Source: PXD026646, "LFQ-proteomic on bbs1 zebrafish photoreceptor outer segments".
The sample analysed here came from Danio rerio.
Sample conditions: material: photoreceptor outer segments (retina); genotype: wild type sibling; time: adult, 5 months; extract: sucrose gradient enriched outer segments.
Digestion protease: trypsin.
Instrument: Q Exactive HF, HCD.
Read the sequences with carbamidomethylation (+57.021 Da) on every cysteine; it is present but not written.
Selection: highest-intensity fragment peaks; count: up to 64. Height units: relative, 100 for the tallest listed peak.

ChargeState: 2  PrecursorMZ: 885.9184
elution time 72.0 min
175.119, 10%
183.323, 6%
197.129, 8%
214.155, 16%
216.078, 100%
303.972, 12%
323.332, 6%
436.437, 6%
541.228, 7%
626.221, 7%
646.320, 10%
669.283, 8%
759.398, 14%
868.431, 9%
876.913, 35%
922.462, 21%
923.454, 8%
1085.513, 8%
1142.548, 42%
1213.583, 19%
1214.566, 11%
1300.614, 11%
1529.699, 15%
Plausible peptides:
  QLNDSAGYYLNDLER (99%)
Mods: none
Calculated mass: 1769.8220 Da
Precursor mass error: +0.1 ppm
Matched intensity: 53%
Backbone bonds with an ion: 8 of 14
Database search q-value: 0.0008
Protein match: Guanine nucleotide-binding protein (G protein), alpha transducing activity polypeptide 1 (gnat1, Q90WX6)
Residues: 143-157
Order not fixed by the main ion series: Q1-L2, N3-D4, G7-Y8, N11-E14
Ions assigned:
175.119, 10% y1
183.323, 6% ?
197.129, 8% ?
214.155, 16% a2
216.078, 100% ?
303.972, 12% ?
323.332, 6% ?
436.437, 6% ?
541.228, 7% b5-NH3
626.221, 7% ?
646.320, 10% y5
669.283, 8% b7-NH3
759.398, 14% y6
868.431, 9% ?
876.913, 35% precursor-H2O²⁺
922.462, 21% y7
923.454, 8% ?
1085.513, 8% ?
1142.548, 42% y9
1213.583, 19% y10
1214.566, 11% ?
1300.614, 11% y11
1529.699, 15% y13